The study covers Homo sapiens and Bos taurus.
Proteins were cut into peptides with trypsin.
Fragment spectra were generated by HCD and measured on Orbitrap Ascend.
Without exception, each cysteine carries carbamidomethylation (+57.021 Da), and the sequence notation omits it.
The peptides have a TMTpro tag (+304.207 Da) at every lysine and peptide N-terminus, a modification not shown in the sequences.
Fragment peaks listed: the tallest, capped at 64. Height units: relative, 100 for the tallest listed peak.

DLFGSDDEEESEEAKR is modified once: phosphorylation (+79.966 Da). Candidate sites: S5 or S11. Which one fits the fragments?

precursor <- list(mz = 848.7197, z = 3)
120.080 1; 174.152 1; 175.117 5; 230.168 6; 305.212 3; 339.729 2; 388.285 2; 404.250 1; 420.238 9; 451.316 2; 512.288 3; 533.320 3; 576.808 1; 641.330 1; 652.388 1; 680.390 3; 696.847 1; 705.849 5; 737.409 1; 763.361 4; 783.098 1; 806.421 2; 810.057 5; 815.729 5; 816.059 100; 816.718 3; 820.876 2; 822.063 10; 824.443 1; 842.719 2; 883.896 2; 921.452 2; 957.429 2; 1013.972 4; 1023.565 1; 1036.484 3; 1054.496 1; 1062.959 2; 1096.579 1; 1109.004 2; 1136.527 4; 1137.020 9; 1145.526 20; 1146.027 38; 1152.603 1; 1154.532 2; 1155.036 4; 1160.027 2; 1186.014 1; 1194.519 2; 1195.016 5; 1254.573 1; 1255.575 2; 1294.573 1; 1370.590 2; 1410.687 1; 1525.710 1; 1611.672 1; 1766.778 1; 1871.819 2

Localization to S5 is in line with y6++ at 512.288, y9++ at 705.849 and y10++ at 763.361; localization to S11 is not. It is on S5, making the peptide DLFGS[+79.9663]DDEEESEEAKR.

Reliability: 99%
Annotated peaks:
| m/z | ion |
|---|---|
| 120.08 | imm F |
| 175.12 | y1 |
| 305.21 | intact tag |
| 339.73 | y3++ |
| 404.25 | y4++ |
| 420.24 | b1 |
| 512.29 | y6++ |
| 533.32 | b2 |
| 576.81 | y7++ |
| 641.33 | y8++ |
| 652.39 | a3 |
| 680.39 | b3 |
| 696.85 | y9-H2O++ |
| 705.85 | y9++ |
| 737.41 | b4 |
| 763.36 | y10++ |
| 816.06 | parent-H3PO4+++ |
| 820.88 | y11++ |
| 842.72 | parent-H2O+++ |
| 883.90 | y13-H3PO4++ |
| 921.45 | b6-H3PO4 |
| 957.43 | y14-H3PO4++ |
| 1013.97 | y15-H3PO4++ |
| 1023.57 | y6 |
| 1036.48 | b7-H3PO4 |
| 1062.96 | y15++ |
| 1136.53 | b15-H3PO4++ |
| 1137.02 | b15-H3PO4++ iso1 |
| 1152.60 | y7 |
| 1294.57 | b9-H3PO4 |
| 1410.69 | y9 |
| 1525.71 | y10 |
| 1766.78 | y13-H3PO4 |